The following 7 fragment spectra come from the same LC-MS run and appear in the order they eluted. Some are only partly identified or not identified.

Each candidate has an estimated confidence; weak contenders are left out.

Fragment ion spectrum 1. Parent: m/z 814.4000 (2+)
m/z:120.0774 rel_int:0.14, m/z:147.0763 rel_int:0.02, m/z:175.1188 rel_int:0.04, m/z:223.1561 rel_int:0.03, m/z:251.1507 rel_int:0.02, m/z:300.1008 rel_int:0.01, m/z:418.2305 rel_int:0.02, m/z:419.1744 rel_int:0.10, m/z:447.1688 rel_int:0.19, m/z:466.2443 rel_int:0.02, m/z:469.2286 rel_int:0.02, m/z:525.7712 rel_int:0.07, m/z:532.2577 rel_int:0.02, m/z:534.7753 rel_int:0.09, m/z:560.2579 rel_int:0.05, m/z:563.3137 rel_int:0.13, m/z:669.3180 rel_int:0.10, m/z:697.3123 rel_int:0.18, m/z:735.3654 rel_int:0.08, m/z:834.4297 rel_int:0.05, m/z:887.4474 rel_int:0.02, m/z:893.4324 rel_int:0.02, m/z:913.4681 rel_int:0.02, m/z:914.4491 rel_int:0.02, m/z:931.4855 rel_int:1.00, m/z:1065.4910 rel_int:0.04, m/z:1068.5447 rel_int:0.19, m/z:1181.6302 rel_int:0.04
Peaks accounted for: 175.1188: y_1; 563.3137: y_5; 735.3654: y_7; 834.4297: y_8; 931.4855: y_9; 466.2443: y_9++; 1068.5447: y_10; 534.7753: y_10++; 1181.6302: y_11; 300.1008: b_3; 447.1688: b_4; 560.2579: b_5; 697.3123: b_6; 893.4324: b_8; 1065.4910: b_10; 913.4681: y_9-H2O; 914.4491: y_9-NH3; 525.7712: y_10-H2O++; 419.1744: a_4; 532.2577: a_5; 669.3180: a_6; 223.1561: int(IH-CO); 251.1507: int(IH)
Peptide: C[Pyro-carbamidomethyl]VGFIHPVGDTTSVR - 70%
Observed mass: 1626.785 Da

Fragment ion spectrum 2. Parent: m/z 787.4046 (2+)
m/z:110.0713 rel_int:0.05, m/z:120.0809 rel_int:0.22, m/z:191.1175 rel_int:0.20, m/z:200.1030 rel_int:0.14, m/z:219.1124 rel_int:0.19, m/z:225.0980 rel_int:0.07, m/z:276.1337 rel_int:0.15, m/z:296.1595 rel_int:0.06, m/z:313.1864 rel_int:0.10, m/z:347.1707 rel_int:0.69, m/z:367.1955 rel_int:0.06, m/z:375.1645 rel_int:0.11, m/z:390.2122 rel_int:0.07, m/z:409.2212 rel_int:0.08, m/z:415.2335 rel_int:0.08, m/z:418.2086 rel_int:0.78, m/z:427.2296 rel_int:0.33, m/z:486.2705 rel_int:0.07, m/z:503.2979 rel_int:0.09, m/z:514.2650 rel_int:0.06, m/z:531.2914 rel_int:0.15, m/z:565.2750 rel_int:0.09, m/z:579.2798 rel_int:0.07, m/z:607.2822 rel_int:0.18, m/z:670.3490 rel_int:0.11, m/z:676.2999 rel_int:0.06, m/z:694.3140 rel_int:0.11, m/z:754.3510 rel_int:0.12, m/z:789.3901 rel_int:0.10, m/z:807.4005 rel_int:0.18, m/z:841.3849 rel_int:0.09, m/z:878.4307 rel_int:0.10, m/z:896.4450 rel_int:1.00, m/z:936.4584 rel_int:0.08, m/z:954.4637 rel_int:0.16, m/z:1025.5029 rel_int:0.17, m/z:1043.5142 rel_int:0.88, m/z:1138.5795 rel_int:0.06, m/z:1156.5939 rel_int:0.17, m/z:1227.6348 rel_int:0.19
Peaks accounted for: 427.2296: y_4; 670.3490: y_7; 896.4450: y_9; 1043.5142: y_10; 1156.5939: y_11; 1227.6348: y_12; 219.1124: b_2; 347.1707: b_3; 418.2086: b_4; 531.2914: b_5; 409.2212: y_4-H2O; 878.4307: y_9-H2O; 1025.5029: y_10-H2O; 1138.5795: y_11-H2O; 514.2650: b_5-NH3; 191.1175: a_2; 390.2122: a_4; 503.2979: a_5; 200.1030: int(QA); 225.0980: int(HS); 276.1337: int(FQ); 313.1864: int(QAI); 607.2822: int(PEGSVH); 110.0713: imm H; 120.0809: imm F
Peptide: AFQAIFPEGSVHSLA - 99%
Protein: Protein-serine/threonine kinase (SMACR_01802, A0A8S9A082); Residues: 40-54; Taxon: Sordaria macrospora; Observed mass: 1572.795 Da; Residues whose order the peaks leave open: A1-F2, P7-E8, G9-V11, H12-A15

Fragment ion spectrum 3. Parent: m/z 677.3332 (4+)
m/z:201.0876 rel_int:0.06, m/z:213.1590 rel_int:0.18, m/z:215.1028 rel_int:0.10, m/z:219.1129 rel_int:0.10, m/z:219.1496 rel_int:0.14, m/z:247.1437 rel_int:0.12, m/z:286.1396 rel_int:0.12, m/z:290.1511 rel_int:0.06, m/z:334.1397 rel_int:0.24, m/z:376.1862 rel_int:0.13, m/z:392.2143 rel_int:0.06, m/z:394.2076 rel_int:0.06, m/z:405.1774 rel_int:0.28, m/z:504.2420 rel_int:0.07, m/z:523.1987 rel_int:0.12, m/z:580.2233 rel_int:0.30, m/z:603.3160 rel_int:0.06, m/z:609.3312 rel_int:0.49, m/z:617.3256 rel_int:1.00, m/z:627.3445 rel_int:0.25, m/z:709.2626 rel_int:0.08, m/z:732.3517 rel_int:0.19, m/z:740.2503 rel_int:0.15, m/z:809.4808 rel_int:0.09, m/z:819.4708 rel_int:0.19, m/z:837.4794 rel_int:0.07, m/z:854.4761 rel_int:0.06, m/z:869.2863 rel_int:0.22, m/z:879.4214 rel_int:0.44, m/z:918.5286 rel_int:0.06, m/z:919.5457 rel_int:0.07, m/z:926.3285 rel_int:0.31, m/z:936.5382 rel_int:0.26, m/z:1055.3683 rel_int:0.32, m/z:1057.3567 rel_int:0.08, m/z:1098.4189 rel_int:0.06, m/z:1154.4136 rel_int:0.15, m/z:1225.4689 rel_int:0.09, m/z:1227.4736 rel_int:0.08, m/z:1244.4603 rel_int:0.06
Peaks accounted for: 709.2626: y_4; 869.2863: y_5; 1055.3683: y_6; 1225.4689: y_8; 201.0876: b_2; 627.3445: b_6; 837.4794: b_8; 936.5382: b_9; 609.3312: b_6-H2O; 819.4708: b_8-H2O; 918.5286: b_9-H2O; 809.4808: a_8; 286.1396: int(VDA); 290.1511: int(AFA); 334.1397: int(DAF); 405.1774: int(DAFA)
Peptide: EAIAKNPIVIVDAFAVWC[Carbamidomethyl]GPC[Glutathione]K - 40%
Observed mass: 2705.304 Da

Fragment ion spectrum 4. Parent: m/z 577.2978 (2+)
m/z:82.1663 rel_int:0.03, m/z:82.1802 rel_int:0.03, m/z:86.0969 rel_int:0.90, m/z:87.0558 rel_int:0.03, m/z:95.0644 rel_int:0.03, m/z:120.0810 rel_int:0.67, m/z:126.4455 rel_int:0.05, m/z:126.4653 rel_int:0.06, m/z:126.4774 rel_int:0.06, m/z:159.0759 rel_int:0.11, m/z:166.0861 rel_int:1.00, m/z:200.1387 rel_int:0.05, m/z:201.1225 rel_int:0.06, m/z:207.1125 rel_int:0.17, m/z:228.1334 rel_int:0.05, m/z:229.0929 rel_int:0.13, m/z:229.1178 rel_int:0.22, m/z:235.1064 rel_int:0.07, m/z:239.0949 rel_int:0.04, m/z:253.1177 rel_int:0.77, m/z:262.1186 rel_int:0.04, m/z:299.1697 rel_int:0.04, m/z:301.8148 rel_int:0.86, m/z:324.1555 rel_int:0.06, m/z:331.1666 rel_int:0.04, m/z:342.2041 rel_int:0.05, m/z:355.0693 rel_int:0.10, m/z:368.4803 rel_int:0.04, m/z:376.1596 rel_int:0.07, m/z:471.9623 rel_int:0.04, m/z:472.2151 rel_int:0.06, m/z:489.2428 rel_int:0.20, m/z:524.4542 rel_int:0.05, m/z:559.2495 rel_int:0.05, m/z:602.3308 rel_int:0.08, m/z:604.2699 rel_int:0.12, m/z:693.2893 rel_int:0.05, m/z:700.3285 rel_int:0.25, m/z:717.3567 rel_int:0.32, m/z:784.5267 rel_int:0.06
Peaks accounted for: 166.0861: y_1; 253.1177: y_2; 324.1555: y_3; 229.1178: b_2; 342.2041: b_3; 717.3567: b_6; 235.1064: y_2-H2O; 700.3285: b_6-NH3; 201.1225: a_2; 159.0759: int(AS); 200.1387: int(NI-CO); 228.1334: int(NI); 229.0929: int(NN); 262.1186: int(FN); 299.1697: int(NIA); 376.1596: int(FNN); 489.2428: int(LFNN); 86.0969: imm L/I; 87.0558: imm N; 120.0810: imm F
Peptide: IDLFNNIASF - 99%
Protein: RTT106 protein (rtt106, A0A8S9A1S6); Residues: 34-43; Taxon: Sordaria macrospora; Observed mass: 1152.581 Da; Residues whose order the peaks leave open: I1-D2, F4-N6

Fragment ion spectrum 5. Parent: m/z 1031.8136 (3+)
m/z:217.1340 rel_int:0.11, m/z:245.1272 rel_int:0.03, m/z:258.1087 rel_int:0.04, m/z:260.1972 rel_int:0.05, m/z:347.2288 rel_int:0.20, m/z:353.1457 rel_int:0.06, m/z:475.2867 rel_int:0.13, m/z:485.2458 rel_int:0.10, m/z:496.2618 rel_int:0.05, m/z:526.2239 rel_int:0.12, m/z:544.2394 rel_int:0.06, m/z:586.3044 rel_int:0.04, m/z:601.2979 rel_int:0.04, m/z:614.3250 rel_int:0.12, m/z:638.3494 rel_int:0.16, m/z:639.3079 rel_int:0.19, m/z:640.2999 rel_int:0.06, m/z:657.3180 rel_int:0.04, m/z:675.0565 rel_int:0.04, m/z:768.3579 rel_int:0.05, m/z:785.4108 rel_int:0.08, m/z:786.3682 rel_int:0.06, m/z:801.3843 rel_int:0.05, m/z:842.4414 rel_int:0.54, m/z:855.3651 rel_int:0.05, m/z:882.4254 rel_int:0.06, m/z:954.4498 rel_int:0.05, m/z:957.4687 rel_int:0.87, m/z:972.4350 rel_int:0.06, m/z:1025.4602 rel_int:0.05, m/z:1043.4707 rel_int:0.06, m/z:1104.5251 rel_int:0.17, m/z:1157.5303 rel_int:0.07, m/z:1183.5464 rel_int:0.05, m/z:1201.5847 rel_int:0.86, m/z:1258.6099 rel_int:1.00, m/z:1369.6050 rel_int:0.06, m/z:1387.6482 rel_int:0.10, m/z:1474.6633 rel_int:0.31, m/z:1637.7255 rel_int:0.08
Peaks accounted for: 260.1972: y_2; 347.2288: y_3; 475.2867: y_4; 638.3494: y_5; 785.4108: y_6; 842.4414: y_7; 957.4687: y_8; 1104.5251: y_9; 1201.5847: y_10; 601.2979: y_10++; 1258.6099: y_11; 1387.6482: y_12; 1474.6633: y_13; 1637.7255: y_14; 258.1087: b_3; 544.2394: b_6; 657.3180: b_7; 786.3682: b_8; 972.4350: b_9; 1043.4707: b_10; 1157.5303: b_12; 526.2239: b_6-H2O; 639.3079: b_7-H2O; 640.2999: b_7-NH3; 768.3579: b_8-H2O; 1025.4602: b_10-H2O; 217.1340: int(PF-CO); 245.1272: int(PF)
Peptide: DAAQGTIEWAGGIADYSEGPFN[Deamidated]GFYQSIK - 99%
Protein: Crh-like protein (SMACR_07003, A0A8S8ZU60); Residues: 212-240; Taxon: Sordaria macrospora; Observed mass: 3092.419 Da; Residues whose order the peaks leave open: D1-A3, Q4-T6, I13-D15, I28-K29

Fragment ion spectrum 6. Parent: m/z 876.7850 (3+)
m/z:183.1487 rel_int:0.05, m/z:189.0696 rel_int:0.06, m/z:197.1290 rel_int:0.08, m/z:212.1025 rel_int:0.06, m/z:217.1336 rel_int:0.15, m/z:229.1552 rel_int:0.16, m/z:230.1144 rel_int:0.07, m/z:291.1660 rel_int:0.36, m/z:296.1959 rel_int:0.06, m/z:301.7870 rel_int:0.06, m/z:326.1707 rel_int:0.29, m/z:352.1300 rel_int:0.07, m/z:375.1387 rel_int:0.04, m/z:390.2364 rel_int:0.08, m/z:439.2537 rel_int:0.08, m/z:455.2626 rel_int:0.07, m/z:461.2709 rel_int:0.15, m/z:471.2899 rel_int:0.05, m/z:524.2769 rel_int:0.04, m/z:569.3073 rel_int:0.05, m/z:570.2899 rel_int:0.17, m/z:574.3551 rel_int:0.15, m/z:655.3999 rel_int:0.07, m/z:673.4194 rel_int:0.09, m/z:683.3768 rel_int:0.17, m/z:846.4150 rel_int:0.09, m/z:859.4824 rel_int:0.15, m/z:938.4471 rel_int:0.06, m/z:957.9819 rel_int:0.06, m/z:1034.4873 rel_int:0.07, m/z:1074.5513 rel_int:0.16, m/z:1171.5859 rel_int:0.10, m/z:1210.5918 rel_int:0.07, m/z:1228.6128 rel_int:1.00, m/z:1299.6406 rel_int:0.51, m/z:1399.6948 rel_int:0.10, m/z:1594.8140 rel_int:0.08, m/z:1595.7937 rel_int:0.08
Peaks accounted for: 291.1660: y_3; 390.2364: y_4; 461.2709: y_5; 574.3551: y_6; 673.4194: y_7; 859.4824: y_9; 1171.5859: y_13; 1228.6128: y_14; 1299.6406: y_15; 1594.8140: y_18; 189.0696: b_2; 352.1300: b_3; 1034.4873: b_9; 655.3999: y_7-H2O; 1210.5918: y_14-H2O; 197.1290: int(PV); 296.1959: int(PVV); 326.1707: int(PLD); 439.2537: int(PLDL); 455.2626: int(PFPL); 570.2899: int(PFPLD)
Peptide: GMYPFPLDLPVVAGSD[Dehydrated]GAGEVLAVGSK - 30% or GMYPFPLDLPVVAGS[Dehydrated]DGAGEVLAVGSK - 5%
Observed mass: 2627.333 Da

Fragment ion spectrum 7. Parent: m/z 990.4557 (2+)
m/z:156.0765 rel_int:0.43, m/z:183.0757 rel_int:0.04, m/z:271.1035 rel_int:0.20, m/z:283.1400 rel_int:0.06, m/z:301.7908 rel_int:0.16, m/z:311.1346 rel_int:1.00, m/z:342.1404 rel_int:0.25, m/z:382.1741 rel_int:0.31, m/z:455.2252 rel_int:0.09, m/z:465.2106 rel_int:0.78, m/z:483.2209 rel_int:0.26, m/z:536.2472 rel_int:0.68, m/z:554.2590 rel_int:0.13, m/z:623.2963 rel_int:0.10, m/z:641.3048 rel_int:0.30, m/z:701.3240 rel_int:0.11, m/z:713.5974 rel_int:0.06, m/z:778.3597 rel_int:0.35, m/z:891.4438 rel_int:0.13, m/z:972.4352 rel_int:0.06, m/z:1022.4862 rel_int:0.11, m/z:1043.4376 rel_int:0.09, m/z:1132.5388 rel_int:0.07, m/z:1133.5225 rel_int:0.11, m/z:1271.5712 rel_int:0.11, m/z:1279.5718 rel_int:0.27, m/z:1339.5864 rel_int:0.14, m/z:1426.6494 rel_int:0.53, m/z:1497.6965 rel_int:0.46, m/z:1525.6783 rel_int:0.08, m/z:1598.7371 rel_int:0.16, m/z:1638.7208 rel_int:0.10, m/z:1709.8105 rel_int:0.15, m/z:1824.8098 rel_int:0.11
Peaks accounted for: 156.0765: y_1; 271.1035: y_2; 342.1404: y_3; 455.2252: y_4; 641.3048: y_5; 778.3597: y_6; 891.4438: y_7; 1022.4862: y_8; 1279.5718: y_10; 1426.6494: y_11; 1497.6965: y_12; 1598.7371: y_13; 183.0757: b_2; 311.1346: b_3; 382.1741: b_4; 483.2209: b_5; 554.2590: b_6; 701.3240: b_7; 1525.6783: b_13; 1709.8105: b_15; 1824.8098: b_16; 623.2963: y_5-H2O; 1132.5388: y_9-H2O; 1133.5225: y_9-NH3; 465.2106: b_5-H2O; 536.2472: b_6-H2O; 283.1400: a_3
Peptide: [Glu->pyro-Glu]-EAQATAFEQMLHWLADH - 75%
Observed mass: 1978.897 Da

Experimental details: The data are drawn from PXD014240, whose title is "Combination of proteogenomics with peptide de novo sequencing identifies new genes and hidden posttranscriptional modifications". Sample organism: Sordaria macrospora. Mycelium ground in liquid nitrogen, buffer extraction, ethanol precipitation, trypsin or GluC digestion; fractionated peptides on Ultimate 3000 nanoLC with Q Exactive HF, or unfractionated on Orbitrap Fusion Lumos for label-free quantification and PRM; PEAKS searches. Recorded for this sample: strain: R19027 (wild type); genotype: wild type; genome: PRJNA391581; material: mycelium; time: 7 days; medium: BMM liquid medium; method: trypsin digestion, pH 8. Proteins were subjected to digestion with trypsin.